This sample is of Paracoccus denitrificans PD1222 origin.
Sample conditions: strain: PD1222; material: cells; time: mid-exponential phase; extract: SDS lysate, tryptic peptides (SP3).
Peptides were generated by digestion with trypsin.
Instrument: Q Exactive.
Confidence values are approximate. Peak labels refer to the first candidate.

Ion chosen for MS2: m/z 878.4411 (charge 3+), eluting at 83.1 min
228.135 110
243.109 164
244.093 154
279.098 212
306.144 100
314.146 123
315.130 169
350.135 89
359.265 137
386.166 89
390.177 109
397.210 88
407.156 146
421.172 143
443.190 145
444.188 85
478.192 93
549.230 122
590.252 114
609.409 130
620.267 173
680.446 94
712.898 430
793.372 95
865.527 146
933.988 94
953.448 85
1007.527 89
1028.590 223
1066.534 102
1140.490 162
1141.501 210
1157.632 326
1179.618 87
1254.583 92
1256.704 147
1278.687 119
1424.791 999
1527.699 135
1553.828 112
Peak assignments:
- y3, 359.265
- y5, 609.409
- y6, 680.446
- y8, 865.527
- y9, 1028.590
- y10, 1157.632
- y11, 1256.704
- y13, 1424.791
- y13^2, 712.898
- y14, 1553.828
- y18^2, 933.988
- y19^2, 1007.527
- b3, 306.144
- b4, 421.172
- b5, 549.230
- b6, 620.267
- internal GGQ, 243.109
- internal DQ, 244.093
- internal YD, 279.098
- internal GGQA, 314.146
- internal DQA, 315.130
- internal AYD, 350.135
- internal GQAE, 386.166
- internal FGGQ, 390.177
- internal EPAV, 397.210
- internal YDQ, 407.156
- internal AYDQ, 478.192
Possible peptides:
1. AAYDQAFGGQAEPAVEYNAAHILVK [near certain, 99%]
Elemental formula: C119H177N31O37
Backbone bonds with an ion: 14 of 24
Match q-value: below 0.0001
Protein match: Parvulin-like PPIase (Pden_2598, A1B591)
Protein positions: 120-144
Protein's organism: Paracoccus denitrificans
Observed mass: 2632.301 Da